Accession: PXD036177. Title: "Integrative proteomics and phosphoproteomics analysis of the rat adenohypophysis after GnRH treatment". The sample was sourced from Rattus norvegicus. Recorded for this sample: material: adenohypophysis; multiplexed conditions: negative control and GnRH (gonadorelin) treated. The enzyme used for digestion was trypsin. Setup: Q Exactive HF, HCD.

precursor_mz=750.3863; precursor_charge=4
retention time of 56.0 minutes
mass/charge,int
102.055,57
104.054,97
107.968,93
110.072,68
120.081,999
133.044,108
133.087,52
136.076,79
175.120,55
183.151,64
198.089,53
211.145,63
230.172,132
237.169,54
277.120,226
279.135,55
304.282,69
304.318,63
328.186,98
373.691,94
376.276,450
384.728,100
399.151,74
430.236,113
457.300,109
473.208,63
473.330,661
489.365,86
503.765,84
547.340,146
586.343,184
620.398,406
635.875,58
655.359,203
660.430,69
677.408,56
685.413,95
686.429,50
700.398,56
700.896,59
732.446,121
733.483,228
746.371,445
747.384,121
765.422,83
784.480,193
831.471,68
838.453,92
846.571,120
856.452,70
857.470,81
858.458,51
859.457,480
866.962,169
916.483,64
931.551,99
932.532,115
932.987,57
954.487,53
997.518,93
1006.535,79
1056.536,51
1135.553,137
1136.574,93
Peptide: [TMT6plex]-GAVEC[Carbamidomethyl]LFEMGFEEGETHLIFPK[TMT6plex]
Estimated confidence: 0.99
Next best: none
Elemental formula: C131[13C]8H210N28[15N]2O39S2
Calculated monoisotopic mass: 2997.5022 Da
Bonds covered: 15 of 21
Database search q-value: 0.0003
From protein: Peptide-N(4)-(N-acetyl-beta-glucosaminyl)asparagine amidase (Ngly1, Q5XI55)
Taxon: Rattus norvegicus
Neutral mass: 2997.516 Da
Order taken from the database: G1-V3, F11-E12, G14-H17
Fragment matches: 102.055 is imm E, 104.054 is imm M, 110.072 is imm H, 120.081 is imm F, 133.044 is imm C(cam), 230.172 is whole tag, 237.169 is y2^2+, 277.120 is internal-FE, 376.276 is y1, 457.300 is b3, 473.330 is y2, 586.343 is b4, 620.398 is y3, 635.875 is y9^2+, 700.398 is y10^2+, 700.896 is y10^2+ isotope, 733.483 is y4, 746.371 is b5, 838.453 is y12^2+, 846.571 is y5, 858.458 is y13-17^2+, 859.457 is b6, 866.962 is y13^2+, 1006.535 is b7, 1135.553 is b8